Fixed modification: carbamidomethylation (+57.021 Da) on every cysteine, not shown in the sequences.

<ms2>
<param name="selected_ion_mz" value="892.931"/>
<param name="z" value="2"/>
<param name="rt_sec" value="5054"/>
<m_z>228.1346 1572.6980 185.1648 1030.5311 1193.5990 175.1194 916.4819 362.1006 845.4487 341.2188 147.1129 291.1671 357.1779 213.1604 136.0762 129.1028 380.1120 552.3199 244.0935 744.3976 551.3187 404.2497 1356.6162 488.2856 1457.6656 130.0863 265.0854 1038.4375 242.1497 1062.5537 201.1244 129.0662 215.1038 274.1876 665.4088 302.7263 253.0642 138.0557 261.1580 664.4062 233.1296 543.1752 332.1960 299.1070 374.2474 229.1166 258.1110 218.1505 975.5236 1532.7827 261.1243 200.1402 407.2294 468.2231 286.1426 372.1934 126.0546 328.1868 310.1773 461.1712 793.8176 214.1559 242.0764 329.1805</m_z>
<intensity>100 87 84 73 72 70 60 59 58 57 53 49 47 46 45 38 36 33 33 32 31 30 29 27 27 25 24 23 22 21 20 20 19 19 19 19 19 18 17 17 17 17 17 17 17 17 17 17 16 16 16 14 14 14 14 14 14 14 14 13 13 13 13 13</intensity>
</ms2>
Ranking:
1) IVDTM(diox)YNATNNELVR (prob. 0.90)
Molecular formula: C74H121N21O28S
Calculated mass: 1783.8411 Da
Intensity explained: 46%
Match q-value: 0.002
Taxon: Caenorhabditis elegans
Measured neutral mass: 1783.847 Da
Residues whose order the peaks leave open: I1-V2, N10-L13
Fragment annotation: 175.12 [y1] | 274.19 [y2] | 744.40 [y6] | 845.45 [y7] | 916.48 [y8] | 1030.53 [y9] | 1193.60 [y10] | 1356.62 [y11] | 1457.67 [y12] | 1572.70 [y13] | 213.16 [b2] | 328.19 [b3] | 310.18 [b3-H2O] | 185.16 [a2] | 357.18 [NEL internal] | 362.10 [DTM(diox)-H2O internal] | 380.11 [DTM(diox) internal] | 543.18 [DTM(diox)Y internal] | 136.08 [Imm-Y]

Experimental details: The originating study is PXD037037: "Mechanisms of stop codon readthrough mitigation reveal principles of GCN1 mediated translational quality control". The study covers Caenorhabditis elegans and Homo sapiens. Digestion enzyme: trypsin. These are HCD spectra acquired on Q Exactive HF.